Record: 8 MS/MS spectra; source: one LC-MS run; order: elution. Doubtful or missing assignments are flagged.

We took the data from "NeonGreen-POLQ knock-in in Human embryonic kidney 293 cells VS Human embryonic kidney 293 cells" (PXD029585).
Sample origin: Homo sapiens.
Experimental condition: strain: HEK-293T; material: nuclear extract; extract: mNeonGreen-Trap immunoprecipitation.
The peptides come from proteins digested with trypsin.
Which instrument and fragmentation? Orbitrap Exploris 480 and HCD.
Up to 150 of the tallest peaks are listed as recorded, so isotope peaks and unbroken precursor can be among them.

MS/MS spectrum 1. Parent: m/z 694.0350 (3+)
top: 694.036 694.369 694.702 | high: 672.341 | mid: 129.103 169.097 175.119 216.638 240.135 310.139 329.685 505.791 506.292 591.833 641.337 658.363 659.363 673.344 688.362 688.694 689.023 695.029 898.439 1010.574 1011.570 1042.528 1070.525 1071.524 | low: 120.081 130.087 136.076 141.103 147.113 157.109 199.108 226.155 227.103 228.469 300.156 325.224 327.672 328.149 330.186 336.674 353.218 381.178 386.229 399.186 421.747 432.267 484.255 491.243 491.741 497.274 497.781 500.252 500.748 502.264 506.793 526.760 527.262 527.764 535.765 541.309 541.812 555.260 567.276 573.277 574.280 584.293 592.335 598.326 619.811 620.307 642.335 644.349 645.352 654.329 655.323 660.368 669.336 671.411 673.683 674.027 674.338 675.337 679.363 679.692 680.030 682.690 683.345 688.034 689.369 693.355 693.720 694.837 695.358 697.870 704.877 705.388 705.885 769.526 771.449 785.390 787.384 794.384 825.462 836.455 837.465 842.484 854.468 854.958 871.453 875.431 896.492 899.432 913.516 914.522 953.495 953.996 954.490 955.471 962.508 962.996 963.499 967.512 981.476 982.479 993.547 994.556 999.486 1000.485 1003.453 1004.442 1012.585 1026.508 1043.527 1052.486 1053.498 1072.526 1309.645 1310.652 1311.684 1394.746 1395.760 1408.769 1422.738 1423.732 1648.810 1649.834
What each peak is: 175.119 y1, 432.267 y3, 658.363 y5, 329.685 y5^2+, 771.449 y6, 386.229 y6^2+, 842.484 y7, 421.747 y7^2+, 913.516 y8, 1010.574 y9, 505.791 y9^2+, 541.309 y10^2+, 591.833 y11^2+, 1311.684 y12, 1408.769 y13, 704.877 y13^2+, 854.958 y16^2+, 962.508 y18^2+, 573.277 b5, 672.341 b6, 336.674 b6^2+, 898.439 b8, 999.486 b9, 500.252 b9^2+, 1070.525 b10, 535.765 b10^2+, 584.293 b11^2+, 619.811 b12^2+, 1309.645 b13, 655.323 b13^2+, 1422.738 b14, 1648.810 b16, 953.495 b18^2+, 157.109 y1-18, 641.337 y5-17, 825.462 y7-17, 896.492 y8-17, 993.547 y9-17, 497.274 y9-17^2+, 555.260 b5-18, 654.329 b6-18, 327.672 b6-18^2+, 981.476 b9-18, 491.243 b9-18^2+, 1053.498 b10-17, 526.760 b10-18^2+, 644.349 a6, 1042.528 a10, 1394.746 a14, 688.034 p-18^3+, 688.362 p-17^3+, 694.036 p^3+, 141.103 internal AP-28, 169.097 internal AP, 199.108 internal PE-28, 227.103 internal PE, 240.135 internal APA, 353.218 internal PAAI, 330.186 y5^2+ isotope, 491.741 b9-18^2+ isotope, 497.781 y9-17^2+ isotope, 506.292 y9^2+ isotope, 506.793 y9^2+ 2nd isotope, 527.262 b10-18^2+ isotope, 527.764 b10-18^2+ 2nd isotope, 541.812 y10^2+ isotope, 574.280 b5 isotope, 592.335 y11^2+ isotope, 642.335 y5-17 isotope, 645.352 a6 isotope, 659.363 y5 isotope, 660.368 y5 2nd isotope, 673.344 b6 isotope, 688.694 p-17^3+ isotope, 689.023 p-17^3+ 2nd isotope, 694.369 p^3+ isotope, 694.702 p^3+ 2nd isotope, 914.522 y8 isotope, 953.996 b18^2+ isotope, 954.490 b18^2+ 2nd isotope, 982.479 b9-18 isotope, 994.556 y9-17 isotope, 1000.485 b9 isotope, 1011.570 y9 isotope, 1043.527 a10 isotope, 1071.524 b10 isotope, 1072.526 b10 2nd isotope, 1310.652 b13 isotope, 1395.760 a14 isotope, 1423.732 b14 isotope
Top hit: RNTNSVPETAPAAIPET[+27.9949]KR
Conf.: 90%
Modifications: formylation on T17
Share of listed intensity explained: 83%
Protein's organism: Homo sapiens
Stretches of unproven order: N2-T3, N4-S5, P15-E16, T17-K18

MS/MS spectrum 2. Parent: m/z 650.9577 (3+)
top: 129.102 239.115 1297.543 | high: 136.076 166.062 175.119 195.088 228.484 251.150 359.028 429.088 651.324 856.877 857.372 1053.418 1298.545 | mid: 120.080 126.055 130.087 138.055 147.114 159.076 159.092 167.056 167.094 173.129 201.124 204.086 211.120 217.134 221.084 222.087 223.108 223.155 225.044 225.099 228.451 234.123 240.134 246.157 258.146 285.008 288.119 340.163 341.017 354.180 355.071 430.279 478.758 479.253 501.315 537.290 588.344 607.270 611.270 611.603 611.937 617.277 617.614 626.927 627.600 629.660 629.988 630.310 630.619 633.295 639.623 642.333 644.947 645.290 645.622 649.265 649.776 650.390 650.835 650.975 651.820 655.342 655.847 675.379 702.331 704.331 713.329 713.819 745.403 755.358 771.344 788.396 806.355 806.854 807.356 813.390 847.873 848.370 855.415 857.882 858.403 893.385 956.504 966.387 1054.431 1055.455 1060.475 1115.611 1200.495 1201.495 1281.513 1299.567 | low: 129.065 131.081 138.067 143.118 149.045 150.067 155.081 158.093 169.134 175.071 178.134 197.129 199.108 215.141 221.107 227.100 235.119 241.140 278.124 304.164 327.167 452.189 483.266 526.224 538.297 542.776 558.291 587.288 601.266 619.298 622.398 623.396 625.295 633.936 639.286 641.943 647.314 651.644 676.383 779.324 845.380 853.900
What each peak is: 175.119 y1, 1053.418 y8, 1200.495 y9, 1297.543 y10, 649.265 y10^2+, 713.329 y11^2+, 806.355 y13^2+, 856.877 y14^2+, 617.277 y15^3+, 239.115 b2, 340.163 b3, 526.224 b5, 158.093 y1-17, 704.331 y11-18^2+, 847.873 y14-18^2+, 848.370 y14-17^2+, 221.107 b2-18, 702.331 b12-18^2+, 211.120 a2, 644.947 p-18^3+, 645.290 p-17^3+, 288.119 internal TGE, 501.315 internal KPFK, 120.080 Imm-F, 136.076 Imm-Y, 617.614 y15^3+ isotope, 645.622 p-17^3+ isotope, 806.854 y13^2+ isotope, 807.356 y13^2+ 2nd isotope, 857.372 y14^2+ isotope, 1201.495 y9 isotope, 1298.545 y10 isotope
Top hit: THTGEKPFKC[+31.9898]PYCDHR
Conf.: 20%
Could also be: THTGEKPFKCPYC[+31.9898]DHR 20%

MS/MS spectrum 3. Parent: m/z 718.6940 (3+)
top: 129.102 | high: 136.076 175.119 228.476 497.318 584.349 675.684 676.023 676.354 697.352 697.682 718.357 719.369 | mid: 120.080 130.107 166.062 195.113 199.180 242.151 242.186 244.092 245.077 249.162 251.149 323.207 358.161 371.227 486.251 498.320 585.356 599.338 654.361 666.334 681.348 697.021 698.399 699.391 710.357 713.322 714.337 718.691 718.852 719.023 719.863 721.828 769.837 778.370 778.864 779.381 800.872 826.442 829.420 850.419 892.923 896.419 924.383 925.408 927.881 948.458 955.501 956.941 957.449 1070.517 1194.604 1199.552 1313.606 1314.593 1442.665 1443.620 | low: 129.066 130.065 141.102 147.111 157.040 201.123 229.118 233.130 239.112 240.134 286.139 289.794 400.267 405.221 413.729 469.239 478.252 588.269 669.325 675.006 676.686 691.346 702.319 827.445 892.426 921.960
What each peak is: 147.111 y1, 584.349 y5, 826.442 y7, 413.729 y7^2+, 1070.517 y9, 1199.552 y10, 1313.606 y11, 1442.665 y12, 721.828 y12^2+, 778.370 y13^2+, 892.426 y15^2+, 956.941 y16^2+, 242.186 b2, 371.227 b3, 486.251 b4, 599.338 b5, 955.501 b8, 478.252 b8^2+, 129.102 y1-18, 681.348 y6-17, 713.322 y12-17^2+, 769.837 y13-17^2+, 469.239 b4-17, 718.691 p^3+, 323.207 internal PPK, 358.161 internal EDI, 130.107 y1-18 isotope, 585.356 y5 isotope, 719.023 p^3+ isotope, 827.445 y7 isotope, 892.923 y15^2+ isotope, 957.449 y16^2+ isotope
Top hit: LKEDILENEDEQNS[+27.9949]PPKK
Conf.: 65%

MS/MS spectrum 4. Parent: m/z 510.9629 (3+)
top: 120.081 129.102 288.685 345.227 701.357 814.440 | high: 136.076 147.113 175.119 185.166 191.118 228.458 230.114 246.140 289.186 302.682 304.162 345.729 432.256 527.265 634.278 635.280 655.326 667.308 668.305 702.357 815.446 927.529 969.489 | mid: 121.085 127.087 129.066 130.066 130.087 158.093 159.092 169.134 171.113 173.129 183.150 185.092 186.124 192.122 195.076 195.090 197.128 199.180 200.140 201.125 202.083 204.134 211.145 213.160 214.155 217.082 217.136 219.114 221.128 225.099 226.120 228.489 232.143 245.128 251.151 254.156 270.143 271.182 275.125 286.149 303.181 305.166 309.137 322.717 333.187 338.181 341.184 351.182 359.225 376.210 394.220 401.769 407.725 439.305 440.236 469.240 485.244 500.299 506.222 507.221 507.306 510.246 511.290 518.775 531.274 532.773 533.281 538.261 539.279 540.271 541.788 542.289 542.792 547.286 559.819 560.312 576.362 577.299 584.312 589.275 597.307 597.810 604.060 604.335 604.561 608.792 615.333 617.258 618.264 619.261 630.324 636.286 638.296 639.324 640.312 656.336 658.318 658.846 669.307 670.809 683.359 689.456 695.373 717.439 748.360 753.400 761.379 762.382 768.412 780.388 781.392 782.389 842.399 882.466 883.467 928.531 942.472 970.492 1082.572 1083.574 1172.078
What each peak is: 175.119 y1, 333.187 y3, 432.256 y4, 547.286 y5, 630.324 y6, 701.357 y7, 351.182 y7^2+, 814.440 y8, 407.725 y8^2+, 927.529 y9, 195.090 b2, 394.220 b4, 246.140 b5^2+, 302.682 b6^2+, 717.439 b7, 359.225 b7^2+, 158.093 y1-17, 245.128 y2-17, 376.210 b4-18, 303.181 b6^2+ isotope, 702.357 y7 isotope, 815.446 y8 isotope, 928.531 y9 isotope
Top hit: HGKAPILIAT[-18.0106]DVASR
Conf.: 85%
Could also be: HGKAPILIATD[-18.0106]VASR 5%
Modifications: dehydration on T10
Share of listed intensity explained: 24%
Protein's organism: Homo sapiens
Stretches of unproven order: H1-G2, K3-A4, A13-S14

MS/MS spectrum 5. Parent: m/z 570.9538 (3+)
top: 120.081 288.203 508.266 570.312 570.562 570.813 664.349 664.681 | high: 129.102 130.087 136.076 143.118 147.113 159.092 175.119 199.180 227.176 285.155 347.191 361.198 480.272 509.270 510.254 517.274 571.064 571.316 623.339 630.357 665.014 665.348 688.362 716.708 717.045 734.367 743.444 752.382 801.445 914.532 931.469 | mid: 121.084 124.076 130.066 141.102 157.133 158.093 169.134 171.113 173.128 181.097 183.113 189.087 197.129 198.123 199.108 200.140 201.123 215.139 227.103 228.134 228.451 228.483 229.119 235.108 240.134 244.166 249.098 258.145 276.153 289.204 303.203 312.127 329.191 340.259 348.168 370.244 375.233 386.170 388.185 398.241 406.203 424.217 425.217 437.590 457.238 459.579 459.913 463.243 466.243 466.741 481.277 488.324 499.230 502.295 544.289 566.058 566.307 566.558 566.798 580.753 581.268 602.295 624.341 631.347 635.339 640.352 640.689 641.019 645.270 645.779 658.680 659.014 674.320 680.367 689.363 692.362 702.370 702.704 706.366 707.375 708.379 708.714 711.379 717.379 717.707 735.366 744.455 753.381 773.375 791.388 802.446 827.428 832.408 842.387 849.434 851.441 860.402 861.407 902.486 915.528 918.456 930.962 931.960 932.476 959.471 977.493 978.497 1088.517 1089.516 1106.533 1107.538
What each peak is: 147.113 y1, 276.153 y2, 347.191 y3, 510.254 y4, 623.339 y5, 752.382 y6, 851.441 y7, 977.493 y9, 1106.533 y10, 602.295 y11^2+, 361.198 b3, 508.266 b4, 734.367 b6, 791.388 b7, 860.402 b8, 959.471 b9, 1088.517 b10, 129.102 y1-18, 130.087 y1-17, 258.145 y2-18, 130.066 y2-17^2+, 773.375 b7-18, 842.387 b8-18, 674.320 b12-17^2+, 480.272 a4, 706.366 a6, 832.408 a8, 120.081 Imm-F, 136.076 Imm-Y, 121.084 Imm-F isotope, 481.277 a4 isotope, 509.270 b4 isotope, 624.341 y5 isotope, 707.375 a6 isotope, 735.366 b6 isotope, 753.381 y6 isotope, 861.407 b8 isotope, 978.497 y9 isotope, 1089.516 b10 isotope, 1107.538 y10 isotope
Top hit: RFGFPEGS[-18.0106]VELYAEK
Conf.: 80%
Could also be: RFGFPE[-18.0106]GSVELYAEK 10%
Protein's organism: Homo sapiens

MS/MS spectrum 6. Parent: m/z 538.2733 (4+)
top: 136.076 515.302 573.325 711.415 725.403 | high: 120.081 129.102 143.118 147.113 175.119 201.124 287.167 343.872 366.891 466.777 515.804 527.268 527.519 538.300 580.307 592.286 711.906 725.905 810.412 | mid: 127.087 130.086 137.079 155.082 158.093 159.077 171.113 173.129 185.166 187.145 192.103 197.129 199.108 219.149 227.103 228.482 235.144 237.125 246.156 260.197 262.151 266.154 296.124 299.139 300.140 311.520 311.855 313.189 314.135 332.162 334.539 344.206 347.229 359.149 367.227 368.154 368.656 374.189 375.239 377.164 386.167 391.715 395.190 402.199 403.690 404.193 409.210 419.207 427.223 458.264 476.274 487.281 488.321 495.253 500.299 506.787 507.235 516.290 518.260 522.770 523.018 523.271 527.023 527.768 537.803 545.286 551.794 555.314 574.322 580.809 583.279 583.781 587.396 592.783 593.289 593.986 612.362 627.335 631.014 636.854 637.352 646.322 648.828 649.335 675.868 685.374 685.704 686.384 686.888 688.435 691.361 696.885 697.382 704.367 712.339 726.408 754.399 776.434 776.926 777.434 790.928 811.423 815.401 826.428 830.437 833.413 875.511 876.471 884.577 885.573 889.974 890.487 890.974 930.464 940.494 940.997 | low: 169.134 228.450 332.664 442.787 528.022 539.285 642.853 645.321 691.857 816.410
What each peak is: 175.119 y1, 246.156 y2, 266.154 y4^2+, 374.189 y6^2+, 495.253 y8^2+, 551.794 y9^2+, 155.082 b2, 368.154 b7^2+, 158.093 y1-17, 359.149 b7-18^2+, 127.087 a2, 368.656 b7^2+ isotope
Top hit: GPVREGDVLTLLESEREAR, carrying an aluminium ion in place of three protons (+23.958 Da) at an undetermined site
Conf.: 40%

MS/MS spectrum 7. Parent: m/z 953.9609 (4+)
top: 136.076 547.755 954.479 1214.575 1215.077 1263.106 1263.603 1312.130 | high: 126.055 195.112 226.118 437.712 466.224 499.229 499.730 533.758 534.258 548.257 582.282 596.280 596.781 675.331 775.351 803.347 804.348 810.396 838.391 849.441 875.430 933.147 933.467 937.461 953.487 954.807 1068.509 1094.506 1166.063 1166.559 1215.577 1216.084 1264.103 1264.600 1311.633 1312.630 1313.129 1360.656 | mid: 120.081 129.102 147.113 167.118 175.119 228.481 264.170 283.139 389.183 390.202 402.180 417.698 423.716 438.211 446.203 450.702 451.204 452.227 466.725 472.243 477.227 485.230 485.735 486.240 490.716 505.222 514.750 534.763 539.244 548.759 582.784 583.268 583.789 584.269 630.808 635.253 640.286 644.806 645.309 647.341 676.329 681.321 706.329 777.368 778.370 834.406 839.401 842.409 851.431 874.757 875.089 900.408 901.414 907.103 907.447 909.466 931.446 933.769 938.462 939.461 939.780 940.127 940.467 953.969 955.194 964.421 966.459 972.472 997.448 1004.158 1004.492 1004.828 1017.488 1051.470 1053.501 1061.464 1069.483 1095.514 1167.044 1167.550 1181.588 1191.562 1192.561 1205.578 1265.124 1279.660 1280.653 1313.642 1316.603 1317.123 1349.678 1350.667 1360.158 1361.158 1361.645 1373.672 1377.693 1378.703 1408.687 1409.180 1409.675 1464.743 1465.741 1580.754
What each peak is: 147.113 y1, 390.202 y3, 505.222 y4, 675.331 y6, 838.391 y7, 937.461 y8, 1068.509 y9, 1181.588 y10, 1377.693 y12, 1464.743 y13, 1166.063 y21^2+, 1214.575 y22^2+, 1263.106 y23^2+, 842.409 y23^3+, 1311.633 y24^2+, 874.757 y24^3+, 1360.158 y25^2+, 907.103 y25^3+, 1408.687 y26^2+, 939.461 y26^3+, 1004.158 y28^3+, 446.203 b4, 803.347 b7, 402.180 b7^2+, 900.408 b8, 450.702 b8^2+, 997.448 b9, 499.229 b9^2+, 1094.506 b10, 547.755 b10^2+, 1191.562 b11, 596.280 b11^2+, 644.806 b12^2+, 1316.603 b25^2+, 129.102 y1-18, 1051.470 y9-17, 582.282 y10-18^2+, 1205.578 y22-18^2+, 490.716 b9-17^2+, 539.244 b10-17^2+, 775.351 a7, 167.118 internal PP-28, 195.112 internal PP, 226.118 internal PQ, 283.139 internal GPQ, 389.183 internal PQY, 451.204 internal MVYG, 584.269 internal PPPEY, 681.321 internal PPPPEY, 136.076 Imm-Y, 499.730 b9^2+ isotope, 548.257 b10^2+ isotope, 548.759 b10^2+ 2nd isotope, 582.784 y10-18^2+ isotope, 596.781 b11^2+ isotope, 645.309 b12^2+ isotope, 676.329 y6 isotope, 804.348 b7 isotope, 839.401 y7 isotope, 875.089 y24^3+ isotope, 875.430 y24^3+ 2nd isotope, 901.414 b8 isotope, 938.462 y8 isotope, 1004.492 y28^3+ isotope, 1004.828 y28^3+ 2nd isotope, 1095.514 b10 isotope, 1166.559 y21^2+ isotope, 1192.561 b11 isotope, 1215.077 y22^2+ isotope, 1215.577 y22^2+ 2nd isotope, 1216.084 y22^2+ 3rd isotope, 1263.603 y23^2+ isotope, 1264.103 y23^2+ 2nd isotope, 1264.600 y23^2+ 3rd isotope, 1312.130 y24^2+ isotope, 1312.630 y24^2+ 2nd isotope, 1313.129 y24^2+ 3rd isotope, 1360.656 y25^2+ isotope, 1361.158 y25^2+ 2nd isotope, 1378.703 y12 isotope, 1409.180 y26^2+ isotope, 1409.675 y26^2+ 2nd isotope, 1465.741 y13 isotope
Top hit: YGPQYGHPPPPPPPPEYGPHADSPVLMVYGLDQS[+27.9949]K
Conf.: 85%
Modifications: formylation on S34
Share of listed intensity explained: 64%
Protein's organism: Homo sapiens
Stretches of unproven order: Y1-Q4, Y5-H7, P15-D22, P24-V25, G30-L31, Q33-S34

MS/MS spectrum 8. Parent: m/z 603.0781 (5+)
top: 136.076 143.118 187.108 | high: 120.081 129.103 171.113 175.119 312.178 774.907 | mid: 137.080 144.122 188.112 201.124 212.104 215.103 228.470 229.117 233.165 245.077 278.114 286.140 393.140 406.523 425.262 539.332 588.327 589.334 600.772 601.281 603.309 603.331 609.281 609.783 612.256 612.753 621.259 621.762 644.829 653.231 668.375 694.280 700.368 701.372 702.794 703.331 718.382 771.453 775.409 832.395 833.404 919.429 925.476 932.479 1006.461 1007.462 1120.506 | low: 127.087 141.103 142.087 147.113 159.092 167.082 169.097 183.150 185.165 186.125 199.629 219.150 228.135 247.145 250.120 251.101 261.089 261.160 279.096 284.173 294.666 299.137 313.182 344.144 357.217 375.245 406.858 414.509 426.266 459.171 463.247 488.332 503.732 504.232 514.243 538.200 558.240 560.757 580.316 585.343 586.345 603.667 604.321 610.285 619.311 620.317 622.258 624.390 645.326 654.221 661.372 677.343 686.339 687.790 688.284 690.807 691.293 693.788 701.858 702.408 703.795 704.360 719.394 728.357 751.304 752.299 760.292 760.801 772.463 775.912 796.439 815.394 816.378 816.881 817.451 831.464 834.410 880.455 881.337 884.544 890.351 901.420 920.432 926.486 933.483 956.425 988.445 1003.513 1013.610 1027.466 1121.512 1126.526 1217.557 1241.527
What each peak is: 175.119 y1, 312.178 y2, 425.262 y3, 588.327 y4, 294.666 y4^2+, 832.395 y6, 919.429 y7, 1006.461 y8, 503.732 y8^2+, 1120.506 y9, 560.757 y9^2+, 1217.557 y10, 609.281 y10^2+, 406.523 y10^3+, 690.807 y11^2+, 171.113 b2, 286.140 b3, 653.231 b6, 752.299 b7, 1027.466 b9, 514.243 b9^2+, 1126.526 b10, 677.343 b12^2+, 816.378 b14^2+, 901.420 y7-18, 988.445 y8-18, 600.772 y10-17^2+, 143.118 a2, 187.108 internal DV-28, 201.124 internal LD-28, 212.104 internal PN, 215.103 internal DV, 219.150 internal FV-28, 228.135 internal IN, 229.117 internal LD, 245.077 internal ED, 247.145 internal FV, 250.120 internal NY-28, 251.101 internal YD-28, 278.114 internal NY, 279.096 internal YD, 299.137 internal PNS, 393.140 internal NYD, 120.081 Imm-F, 136.076 Imm-Y, 137.080 Imm-Y isotope, 144.122 a2 isotope, 188.112 internal DV-28 isotope, 313.182 y2 isotope, 406.858 y10^3+ isotope, 426.266 y3 isotope, 504.232 y8^2+ isotope, 589.334 y4 isotope, 609.783 y10^2+ isotope, 610.285 y10^2+ 2nd isotope, 816.881 b14^2+ isotope, 920.432 y7 isotope, 1007.462 y8 isotope, 1121.512 y9 isotope
Top hit: GLDVEDVKFVINYDYPNSSEDYIHR + an aluminium ion in place of three protons (+23.958 Da) (site open)
Conf.: 90%
Protein's organism: Homo sapiens